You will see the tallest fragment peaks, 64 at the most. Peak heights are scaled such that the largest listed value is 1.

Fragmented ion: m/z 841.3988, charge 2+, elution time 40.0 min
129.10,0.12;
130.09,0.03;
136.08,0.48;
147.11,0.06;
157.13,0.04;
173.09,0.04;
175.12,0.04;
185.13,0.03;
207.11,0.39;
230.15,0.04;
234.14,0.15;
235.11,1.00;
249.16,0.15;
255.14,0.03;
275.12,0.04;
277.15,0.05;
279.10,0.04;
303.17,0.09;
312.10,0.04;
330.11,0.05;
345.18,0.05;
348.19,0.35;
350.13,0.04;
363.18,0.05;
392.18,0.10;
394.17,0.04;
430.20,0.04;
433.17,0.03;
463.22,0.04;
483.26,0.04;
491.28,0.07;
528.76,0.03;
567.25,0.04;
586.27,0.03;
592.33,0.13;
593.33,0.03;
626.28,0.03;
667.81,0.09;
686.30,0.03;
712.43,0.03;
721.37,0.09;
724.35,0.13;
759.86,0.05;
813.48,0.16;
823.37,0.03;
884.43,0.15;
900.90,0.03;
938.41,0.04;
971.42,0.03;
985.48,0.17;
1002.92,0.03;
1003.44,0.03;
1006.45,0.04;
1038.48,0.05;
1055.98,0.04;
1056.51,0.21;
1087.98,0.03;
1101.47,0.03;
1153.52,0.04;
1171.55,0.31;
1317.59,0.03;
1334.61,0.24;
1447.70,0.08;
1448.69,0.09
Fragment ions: 147.11 (y1 +K), 234.14 (y2 +S), 363.18 (y3 +E), 491.28 (y4 +K), 592.33 (y5 +T), 721.37 (y6 +E), 884.43 (y7 +Y), 985.48 (y8 +T), 1056.51 (y9 +A), 528.76 (y9^2+), 1171.55 (y10 +D), 586.27 (y10^2+), 1334.61 (y11 +Y), 667.81 (y11^2+), 1447.70 (y12 +L), 724.35 (y12^2+), 759.86 (y13^2+ +A), 235.11 (b2 +YA), 348.19 (b3 +L), 626.28 (b5 +YD), 129.10 (y1-H2O), 130.09 (y1-NH3), 345.18 (y3-H2O), 1153.52 (y10-H2O), 1317.59 (y11-NH3), 207.11 (a2), 157.13 (internal AL-CO), 173.09 (internal AT), 185.13 (internal AL), 230.15 (internal TK), 249.16 (internal LY-CO), 277.15 (internal LY), 279.10 (internal YD), 350.13 (internal YDA), 392.18 (internal LYD), 463.22 (internal ALYD), 136.08 (immonium Y), 1448.69 (y12 13C)
Assignment: YALYDATYETKESK, 99%
Mods: none; Molecular formula: C76H112N16O27; Calculated monoisotopic mass: 1680.7883 Da; Error: -3.1 ppm; Intensity explained: 83%; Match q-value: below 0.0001; Measured neutral mass: 1680.783 Da; Residues the ladder does not order: none

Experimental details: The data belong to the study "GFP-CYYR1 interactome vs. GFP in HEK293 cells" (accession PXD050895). organism=Homo sapiens. The study asks which proteins interact with the previously uncharacterised protein CYYR1. HEK293 cells were transfected with GFP-CYYR1 or GFP alone, and lysates were purified on GFP-Trap resin and compared by label-free quantitative proteomics, with five biological replicates per condition. Proteolytic enzyme: trypsin. Instrument and fragmentation method: Q Exactive HF-X, HCD.